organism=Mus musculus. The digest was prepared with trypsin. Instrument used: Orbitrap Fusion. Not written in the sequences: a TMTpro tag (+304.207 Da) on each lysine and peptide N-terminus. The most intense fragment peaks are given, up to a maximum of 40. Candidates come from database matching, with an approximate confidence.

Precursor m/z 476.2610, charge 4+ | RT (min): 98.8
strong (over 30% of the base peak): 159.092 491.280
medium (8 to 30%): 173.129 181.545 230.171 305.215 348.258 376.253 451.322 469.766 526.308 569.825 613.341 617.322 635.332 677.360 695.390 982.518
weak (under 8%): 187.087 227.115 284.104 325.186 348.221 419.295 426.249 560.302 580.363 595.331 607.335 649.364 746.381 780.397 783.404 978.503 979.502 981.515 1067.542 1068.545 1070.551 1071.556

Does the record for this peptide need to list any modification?
No, nothing to report.

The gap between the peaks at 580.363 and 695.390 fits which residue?
A difference of 115.027 is observed; it matches aspartate (D), residue mass 115.027.

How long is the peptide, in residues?
The peptide has 11 residues.

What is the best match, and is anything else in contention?
ADWSSLSRDEK, 99%

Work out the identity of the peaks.
159.092	Imm-W
305.215	intact tag
348.258	a1
376.253	b1
426.249	y4(2+)
451.322	y1
469.766	y5(2+)
491.280	b2
526.308	y6(2+)
569.825	y7(2+)
580.363	y2
613.341	y8(2+)
649.364	a3
677.360	b3
695.390	y3
746.381	b4-H2O

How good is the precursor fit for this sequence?
Computed m/z 476.2608, giving +0.5 ppm error.

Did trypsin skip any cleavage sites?
Yes; the enzyme missed 1, after R8.

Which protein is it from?
Cytochrome c oxidase subunit 4 isoform 1, mitochondrial (Cox4i1, P19783), residues 68 to 78.

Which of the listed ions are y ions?
y1, y2, y3, y4, y5, y6, y7 and y8.